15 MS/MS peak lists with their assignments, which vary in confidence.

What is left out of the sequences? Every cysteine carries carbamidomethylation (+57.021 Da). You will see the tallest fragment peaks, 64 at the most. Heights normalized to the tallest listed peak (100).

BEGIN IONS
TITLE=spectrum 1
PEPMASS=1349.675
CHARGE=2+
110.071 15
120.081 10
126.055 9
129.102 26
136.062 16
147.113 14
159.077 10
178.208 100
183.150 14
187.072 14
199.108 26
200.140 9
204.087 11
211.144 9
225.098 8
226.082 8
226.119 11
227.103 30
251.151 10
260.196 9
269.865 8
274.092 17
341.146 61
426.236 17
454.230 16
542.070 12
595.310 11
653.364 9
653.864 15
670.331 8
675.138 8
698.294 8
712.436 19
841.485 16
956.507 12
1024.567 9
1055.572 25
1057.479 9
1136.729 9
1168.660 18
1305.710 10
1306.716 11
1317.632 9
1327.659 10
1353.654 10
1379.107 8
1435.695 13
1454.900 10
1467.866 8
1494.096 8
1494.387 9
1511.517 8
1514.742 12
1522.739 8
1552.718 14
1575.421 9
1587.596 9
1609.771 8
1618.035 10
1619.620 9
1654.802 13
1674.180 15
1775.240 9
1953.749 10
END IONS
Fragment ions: -
Proposed peptide: unknown

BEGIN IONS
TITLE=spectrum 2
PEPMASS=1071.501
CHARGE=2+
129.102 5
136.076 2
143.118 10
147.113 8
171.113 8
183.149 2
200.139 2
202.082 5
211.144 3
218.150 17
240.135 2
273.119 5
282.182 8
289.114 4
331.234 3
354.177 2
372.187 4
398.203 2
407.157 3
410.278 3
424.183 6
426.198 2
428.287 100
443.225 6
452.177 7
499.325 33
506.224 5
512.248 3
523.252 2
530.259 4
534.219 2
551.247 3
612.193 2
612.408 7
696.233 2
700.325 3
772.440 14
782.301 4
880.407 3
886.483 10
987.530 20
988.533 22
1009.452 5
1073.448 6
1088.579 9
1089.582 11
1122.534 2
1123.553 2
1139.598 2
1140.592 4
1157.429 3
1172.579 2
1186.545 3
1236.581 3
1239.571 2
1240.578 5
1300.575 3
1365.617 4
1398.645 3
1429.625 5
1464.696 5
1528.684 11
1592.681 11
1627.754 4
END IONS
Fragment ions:
y1-18	129.102
internal AV-28	143.118
y1	147.113
internal AV	171.113
internal PL-28	183.149
y2-18	200.139
internal PL	211.144
y2	218.150
internal NAS	273.119
internal LAP	282.182
y3	331.234
y4-18	410.278
y4	428.287
y5	499.325
y6	612.408
y7	772.440
y8	886.483
y9	987.530
y9+i	988.533
y10	1088.579
y10+i	1089.582
Proposed peptide: [+42.0106]-LKAVS[+79.9663]NASCTTNCLAPLAK via the M+1 peak
ID confidence: 50%
Alternatives: [+42.0106]-LKAVS[+79.9663]N[+0.9840]ASCTTNCLAPLAK 35%; another sequence or form 15%

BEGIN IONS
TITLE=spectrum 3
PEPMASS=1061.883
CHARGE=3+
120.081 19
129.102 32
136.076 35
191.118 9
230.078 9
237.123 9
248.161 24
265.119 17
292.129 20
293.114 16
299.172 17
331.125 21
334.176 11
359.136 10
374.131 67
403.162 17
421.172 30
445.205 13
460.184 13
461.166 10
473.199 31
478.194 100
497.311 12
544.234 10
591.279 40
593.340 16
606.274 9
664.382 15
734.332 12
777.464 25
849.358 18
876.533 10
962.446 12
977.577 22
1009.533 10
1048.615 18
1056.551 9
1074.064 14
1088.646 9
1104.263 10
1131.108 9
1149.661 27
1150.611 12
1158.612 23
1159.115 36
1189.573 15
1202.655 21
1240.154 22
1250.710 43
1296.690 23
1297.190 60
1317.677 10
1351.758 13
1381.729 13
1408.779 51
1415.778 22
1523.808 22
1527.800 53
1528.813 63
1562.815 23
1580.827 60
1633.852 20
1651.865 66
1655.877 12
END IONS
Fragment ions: -
Proposed peptide: none found

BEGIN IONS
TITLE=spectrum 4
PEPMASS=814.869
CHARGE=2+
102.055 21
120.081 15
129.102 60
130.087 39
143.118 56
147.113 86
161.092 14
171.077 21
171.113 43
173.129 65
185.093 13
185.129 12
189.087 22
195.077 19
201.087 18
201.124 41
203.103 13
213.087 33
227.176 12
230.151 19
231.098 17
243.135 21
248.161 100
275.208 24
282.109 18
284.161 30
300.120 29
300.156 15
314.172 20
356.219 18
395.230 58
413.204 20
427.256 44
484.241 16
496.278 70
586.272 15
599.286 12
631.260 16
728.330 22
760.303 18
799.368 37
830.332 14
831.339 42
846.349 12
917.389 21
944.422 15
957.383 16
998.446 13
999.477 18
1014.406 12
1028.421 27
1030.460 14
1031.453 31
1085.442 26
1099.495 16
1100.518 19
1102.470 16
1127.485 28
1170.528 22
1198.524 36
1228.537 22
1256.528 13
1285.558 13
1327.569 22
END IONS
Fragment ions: -
Proposed peptide: not identified

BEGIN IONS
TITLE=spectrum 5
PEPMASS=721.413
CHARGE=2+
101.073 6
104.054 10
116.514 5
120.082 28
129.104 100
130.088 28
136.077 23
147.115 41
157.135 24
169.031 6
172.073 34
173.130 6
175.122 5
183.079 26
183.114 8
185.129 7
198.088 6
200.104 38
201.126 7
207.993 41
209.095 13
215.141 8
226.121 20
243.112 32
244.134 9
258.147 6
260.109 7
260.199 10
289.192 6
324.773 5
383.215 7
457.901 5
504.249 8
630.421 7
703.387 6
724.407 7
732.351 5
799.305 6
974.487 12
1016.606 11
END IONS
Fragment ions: -
Proposed peptide: no reliable match

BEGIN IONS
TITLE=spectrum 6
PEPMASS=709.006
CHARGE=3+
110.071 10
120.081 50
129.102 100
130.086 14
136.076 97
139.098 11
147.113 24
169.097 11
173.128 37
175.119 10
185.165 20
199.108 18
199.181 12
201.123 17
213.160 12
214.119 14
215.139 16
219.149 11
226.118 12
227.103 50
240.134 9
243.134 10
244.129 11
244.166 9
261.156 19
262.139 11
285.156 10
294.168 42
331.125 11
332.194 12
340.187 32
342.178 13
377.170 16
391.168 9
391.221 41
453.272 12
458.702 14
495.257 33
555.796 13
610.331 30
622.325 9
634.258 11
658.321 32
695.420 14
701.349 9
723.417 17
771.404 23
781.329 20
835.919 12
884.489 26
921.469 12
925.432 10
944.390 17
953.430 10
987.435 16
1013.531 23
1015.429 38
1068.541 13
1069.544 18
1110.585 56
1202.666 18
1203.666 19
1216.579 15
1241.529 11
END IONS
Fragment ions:
H immonium	110.071
F immonium	120.081
y1-18	129.102
y1-17	130.086
Y immonium	136.076
y1	147.113
internal AP	169.097
internal PE-28	199.108
internal EL-28	215.139
internal PE	227.103
internal EL	243.134
y2-17	244.129
y2	261.156
b2	294.168
y3	332.194
internal PEL	340.187
b3	391.221
internal PELL	453.272
y4	495.257
y9^2	555.796
y5	658.321
y6	771.404
y7	884.489
b6	944.390
a7	987.435
y8	1013.531
b7	1015.429
y9	1110.585
Proposed peptide: RHPY[+79.9663]FYAPELLYYANK
ID confidence: 80%
Alternatives: RHPYFY[+79.9663]APELLYYANK 15%
The doubt is over which residue is modified.

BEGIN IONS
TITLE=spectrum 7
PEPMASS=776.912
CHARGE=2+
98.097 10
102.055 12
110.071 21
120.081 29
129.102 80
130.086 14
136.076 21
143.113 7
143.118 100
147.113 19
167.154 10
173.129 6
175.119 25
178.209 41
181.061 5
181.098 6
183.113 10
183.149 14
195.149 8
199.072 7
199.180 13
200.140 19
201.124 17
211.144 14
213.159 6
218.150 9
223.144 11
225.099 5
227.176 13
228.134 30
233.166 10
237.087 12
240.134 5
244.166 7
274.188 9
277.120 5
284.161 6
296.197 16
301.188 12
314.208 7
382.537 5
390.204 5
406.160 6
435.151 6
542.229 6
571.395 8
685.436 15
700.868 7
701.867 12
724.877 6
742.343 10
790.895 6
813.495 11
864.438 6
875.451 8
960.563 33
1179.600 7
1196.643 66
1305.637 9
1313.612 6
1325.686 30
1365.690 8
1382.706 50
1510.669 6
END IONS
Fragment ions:
E immonium	102.055
y1	175.119
b2-17	211.144
y2	274.188
y4	542.229
y6	742.343
y10-17	1179.600
y10	1196.643
y11	1325.686
Proposed peptide: KVEDILLISS[+79.9663]TVR
ID confidence: 45%
Alternatives: KVEDILLISST[+79.9663]VR 35%; KVEDILLIS[+79.9663]STVR 15%
The doubt is over which residue is modified.

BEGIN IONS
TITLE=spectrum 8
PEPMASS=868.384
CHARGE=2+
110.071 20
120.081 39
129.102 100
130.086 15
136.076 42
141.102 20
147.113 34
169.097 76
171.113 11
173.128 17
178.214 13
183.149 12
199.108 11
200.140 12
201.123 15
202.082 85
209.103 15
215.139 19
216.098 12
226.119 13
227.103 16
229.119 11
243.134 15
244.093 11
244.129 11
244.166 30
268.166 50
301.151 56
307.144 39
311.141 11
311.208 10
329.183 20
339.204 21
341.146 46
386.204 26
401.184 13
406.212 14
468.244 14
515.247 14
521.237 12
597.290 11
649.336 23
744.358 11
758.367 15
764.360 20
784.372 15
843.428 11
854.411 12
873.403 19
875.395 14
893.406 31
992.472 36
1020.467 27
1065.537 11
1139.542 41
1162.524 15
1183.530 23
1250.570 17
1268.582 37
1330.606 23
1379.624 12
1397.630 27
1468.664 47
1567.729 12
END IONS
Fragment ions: -
Proposed peptide: not identified

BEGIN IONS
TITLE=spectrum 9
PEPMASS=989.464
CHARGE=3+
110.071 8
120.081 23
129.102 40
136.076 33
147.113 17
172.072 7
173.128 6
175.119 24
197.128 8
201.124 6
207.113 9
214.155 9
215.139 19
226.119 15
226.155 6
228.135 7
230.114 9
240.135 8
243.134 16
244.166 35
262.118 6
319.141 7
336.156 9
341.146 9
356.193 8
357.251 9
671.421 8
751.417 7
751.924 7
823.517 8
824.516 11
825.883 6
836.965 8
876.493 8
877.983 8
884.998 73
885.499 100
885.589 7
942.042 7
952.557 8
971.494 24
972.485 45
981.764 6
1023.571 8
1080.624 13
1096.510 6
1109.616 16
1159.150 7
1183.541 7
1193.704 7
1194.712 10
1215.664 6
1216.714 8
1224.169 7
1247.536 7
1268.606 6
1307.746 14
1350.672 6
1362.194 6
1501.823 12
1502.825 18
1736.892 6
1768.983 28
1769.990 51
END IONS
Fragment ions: -
Proposed peptide: unknown

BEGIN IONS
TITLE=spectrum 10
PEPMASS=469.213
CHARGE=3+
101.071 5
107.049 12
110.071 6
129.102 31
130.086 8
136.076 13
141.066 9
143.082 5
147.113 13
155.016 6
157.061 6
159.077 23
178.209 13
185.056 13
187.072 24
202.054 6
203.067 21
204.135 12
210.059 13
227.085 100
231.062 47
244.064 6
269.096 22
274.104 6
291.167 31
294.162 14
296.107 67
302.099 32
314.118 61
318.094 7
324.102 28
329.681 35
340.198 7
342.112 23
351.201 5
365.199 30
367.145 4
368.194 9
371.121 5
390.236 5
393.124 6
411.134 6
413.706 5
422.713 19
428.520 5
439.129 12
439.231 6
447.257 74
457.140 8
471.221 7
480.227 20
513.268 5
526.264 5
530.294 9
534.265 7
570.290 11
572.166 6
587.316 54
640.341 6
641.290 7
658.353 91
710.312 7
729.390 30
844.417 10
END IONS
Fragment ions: -
Proposed peptide: no confident match

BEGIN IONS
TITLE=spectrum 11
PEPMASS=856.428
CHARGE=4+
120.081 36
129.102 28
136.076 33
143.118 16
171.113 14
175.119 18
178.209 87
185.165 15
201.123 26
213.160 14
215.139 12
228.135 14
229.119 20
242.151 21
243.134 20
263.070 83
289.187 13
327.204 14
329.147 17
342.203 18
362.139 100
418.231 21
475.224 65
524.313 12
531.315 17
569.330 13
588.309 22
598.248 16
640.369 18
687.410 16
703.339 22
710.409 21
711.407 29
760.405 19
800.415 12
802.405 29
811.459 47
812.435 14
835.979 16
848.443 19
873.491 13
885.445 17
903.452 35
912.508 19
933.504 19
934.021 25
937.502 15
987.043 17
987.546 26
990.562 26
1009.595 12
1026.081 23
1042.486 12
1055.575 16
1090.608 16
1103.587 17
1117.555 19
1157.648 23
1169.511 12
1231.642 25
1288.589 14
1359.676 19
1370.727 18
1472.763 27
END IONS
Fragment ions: -
Proposed peptide: no reliable match

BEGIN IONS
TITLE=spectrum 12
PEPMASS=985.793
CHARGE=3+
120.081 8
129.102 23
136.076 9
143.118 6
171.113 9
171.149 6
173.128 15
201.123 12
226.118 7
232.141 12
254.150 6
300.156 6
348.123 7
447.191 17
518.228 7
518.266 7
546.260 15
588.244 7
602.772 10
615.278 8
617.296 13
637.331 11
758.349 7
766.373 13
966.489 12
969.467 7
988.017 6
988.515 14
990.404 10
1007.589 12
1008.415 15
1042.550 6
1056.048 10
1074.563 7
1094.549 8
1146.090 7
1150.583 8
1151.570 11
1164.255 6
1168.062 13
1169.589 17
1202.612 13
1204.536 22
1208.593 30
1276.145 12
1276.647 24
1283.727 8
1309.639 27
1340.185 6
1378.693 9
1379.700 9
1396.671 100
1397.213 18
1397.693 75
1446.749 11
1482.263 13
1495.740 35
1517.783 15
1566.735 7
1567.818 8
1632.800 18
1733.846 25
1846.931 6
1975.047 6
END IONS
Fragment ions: -
Proposed peptide: unidentified

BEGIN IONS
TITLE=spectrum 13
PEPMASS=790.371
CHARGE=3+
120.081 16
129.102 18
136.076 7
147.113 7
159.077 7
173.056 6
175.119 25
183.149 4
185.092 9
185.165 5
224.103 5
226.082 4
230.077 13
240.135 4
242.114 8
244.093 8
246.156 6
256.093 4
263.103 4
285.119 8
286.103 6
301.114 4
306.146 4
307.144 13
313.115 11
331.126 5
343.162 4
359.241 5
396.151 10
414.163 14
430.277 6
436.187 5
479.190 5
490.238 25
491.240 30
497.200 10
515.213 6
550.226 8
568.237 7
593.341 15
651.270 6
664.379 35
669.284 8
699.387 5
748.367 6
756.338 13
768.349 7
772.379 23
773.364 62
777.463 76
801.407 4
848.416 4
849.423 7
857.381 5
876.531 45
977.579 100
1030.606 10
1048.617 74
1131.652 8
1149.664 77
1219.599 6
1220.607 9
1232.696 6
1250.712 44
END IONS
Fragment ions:
Y immonium	136.076
internal GD	173.056
y1	175.119
internal ND	230.077
internal AGD	244.093
y2	246.156
internal AGDG	301.114
internal AYA	306.146
internal DVAG	343.162
y3	359.241
y4	430.277
y5	593.341
y6	664.379
y7	777.463
y8	876.531
y9	977.579
y10-18	1030.606
y10	1048.617
y11-18	1131.652
y11	1149.664
y12-18	1232.696
y12	1250.712
Proposed peptide: KT[+79.9663]NDVAGDGT[+79.9663]TTATVLAYAIAR
ID confidence: 45%
Alternatives: KT[+79.9663]NDVAGDGTT[+79.9663]TATVLAYAIAR 20%; KTNDVAGDGT[+79.9663]T[+79.9663]TATVLAYAIAR 15%; KTNDVAGDGT[+79.9663]TT[+79.9663]ATVLAYAIAR 5%
The doubt is over which residue is modified.

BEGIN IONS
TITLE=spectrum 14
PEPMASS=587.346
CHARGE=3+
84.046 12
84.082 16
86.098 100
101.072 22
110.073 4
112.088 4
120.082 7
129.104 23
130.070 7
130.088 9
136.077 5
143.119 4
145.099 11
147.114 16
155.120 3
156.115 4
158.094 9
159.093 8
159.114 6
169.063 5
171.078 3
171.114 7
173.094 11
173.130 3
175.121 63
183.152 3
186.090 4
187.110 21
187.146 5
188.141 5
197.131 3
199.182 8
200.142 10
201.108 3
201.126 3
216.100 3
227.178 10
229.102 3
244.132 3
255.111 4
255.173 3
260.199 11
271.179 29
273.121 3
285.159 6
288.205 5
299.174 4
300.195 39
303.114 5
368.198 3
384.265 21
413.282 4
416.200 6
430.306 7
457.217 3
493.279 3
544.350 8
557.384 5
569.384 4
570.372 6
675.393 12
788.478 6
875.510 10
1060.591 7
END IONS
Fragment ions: -
Proposed peptide: unidentified

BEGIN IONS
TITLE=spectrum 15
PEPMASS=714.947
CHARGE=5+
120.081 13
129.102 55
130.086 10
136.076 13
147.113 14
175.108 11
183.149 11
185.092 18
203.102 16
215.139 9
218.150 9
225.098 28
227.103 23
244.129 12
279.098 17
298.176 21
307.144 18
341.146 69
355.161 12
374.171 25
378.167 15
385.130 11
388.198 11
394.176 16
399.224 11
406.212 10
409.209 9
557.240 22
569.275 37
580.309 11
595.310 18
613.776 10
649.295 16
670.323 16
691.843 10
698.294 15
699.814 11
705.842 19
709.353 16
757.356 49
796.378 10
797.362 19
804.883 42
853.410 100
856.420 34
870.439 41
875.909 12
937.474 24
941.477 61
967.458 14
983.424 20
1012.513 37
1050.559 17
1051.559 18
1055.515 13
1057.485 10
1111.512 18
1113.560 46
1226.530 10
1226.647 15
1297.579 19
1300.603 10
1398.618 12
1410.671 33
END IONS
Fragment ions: -
Proposed peptide: no peptide assigned

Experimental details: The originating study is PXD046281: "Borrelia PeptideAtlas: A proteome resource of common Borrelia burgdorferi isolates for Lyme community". Taxonomy: Borreliella burgdorferi. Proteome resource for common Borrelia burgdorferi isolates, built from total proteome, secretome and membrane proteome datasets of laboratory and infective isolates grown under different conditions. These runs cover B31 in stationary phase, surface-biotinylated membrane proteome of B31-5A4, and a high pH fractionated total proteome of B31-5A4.